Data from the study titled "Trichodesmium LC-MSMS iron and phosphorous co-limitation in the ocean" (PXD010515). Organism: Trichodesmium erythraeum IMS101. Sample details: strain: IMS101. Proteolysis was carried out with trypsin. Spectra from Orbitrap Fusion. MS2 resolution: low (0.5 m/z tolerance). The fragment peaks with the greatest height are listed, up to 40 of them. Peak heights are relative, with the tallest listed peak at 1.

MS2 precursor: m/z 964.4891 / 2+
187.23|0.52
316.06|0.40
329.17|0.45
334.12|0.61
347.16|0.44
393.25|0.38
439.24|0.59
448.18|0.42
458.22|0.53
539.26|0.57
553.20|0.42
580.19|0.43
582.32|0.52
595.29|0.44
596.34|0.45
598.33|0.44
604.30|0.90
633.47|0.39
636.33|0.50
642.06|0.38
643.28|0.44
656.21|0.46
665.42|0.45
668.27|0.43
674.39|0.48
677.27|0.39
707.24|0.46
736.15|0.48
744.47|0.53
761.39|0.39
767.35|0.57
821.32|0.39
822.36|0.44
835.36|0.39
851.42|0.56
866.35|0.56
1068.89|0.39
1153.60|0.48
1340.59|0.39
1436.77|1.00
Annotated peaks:
- 448.18: y4
- 636.33: y6 +GM
- 767.35: y7 +M
- 866.35: y8 +V
- 1436.77: y13
- 329.17: b3 +TLN
- 187.23: a2
- 761.39: a7
Peptide: TLNYPSISWVMGMLSTK
Assignment confidence: 0.90
Modifications: none; Formula: C87H138N20O25S2; Calculated mass: 1926.9583 Da; Error: +2.8 ppm; Protein match: tetrahydrofolate synthase (Tery_1603, Q115E2); Measured neutral mass: 1926.964 Da; Order not shown by the fragments: T1-N3, P5-W9, G12-M13, L14-K17